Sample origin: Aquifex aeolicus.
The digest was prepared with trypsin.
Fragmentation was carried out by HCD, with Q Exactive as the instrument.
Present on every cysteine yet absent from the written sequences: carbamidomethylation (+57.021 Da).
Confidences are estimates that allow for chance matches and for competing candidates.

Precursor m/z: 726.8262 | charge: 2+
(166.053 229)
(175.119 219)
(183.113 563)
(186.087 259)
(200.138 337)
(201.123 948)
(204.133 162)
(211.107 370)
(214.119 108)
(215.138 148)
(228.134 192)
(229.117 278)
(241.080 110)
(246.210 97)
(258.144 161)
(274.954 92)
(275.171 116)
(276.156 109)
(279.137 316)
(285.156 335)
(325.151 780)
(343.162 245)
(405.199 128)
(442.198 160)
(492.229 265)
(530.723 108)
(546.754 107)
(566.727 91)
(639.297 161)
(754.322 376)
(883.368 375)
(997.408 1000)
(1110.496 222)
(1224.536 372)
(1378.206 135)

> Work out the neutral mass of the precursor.
From (m/z − 1.00728) × 2 we get 1451.638 Da.

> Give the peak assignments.
276.156	y2
405.199	y3
492.229	y4
639.297	y5
754.322	y6
883.368	y7
997.408	y8
1110.496	y9
1224.536	y10
229.117	b2
343.162	b3
258.144	y2-H2O
211.107	b2-H2O
325.151	b3-H2O
201.123	a2
200.138	NL-CO internal
214.119	VN internal
228.134	NL internal

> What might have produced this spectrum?
EVNLNEDFSEEK
How sure: 0.99

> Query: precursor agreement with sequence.
That is an error of -2.6 ppm, since the calculated m/z is 726.8281.

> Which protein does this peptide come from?
TolC family protein (aq_1332, O67351), residues 219 to 230.

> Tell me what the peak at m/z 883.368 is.
Ion y7 is the peak at m/z 883.368: the last 7 residues (EDFSEEK), charge 1+.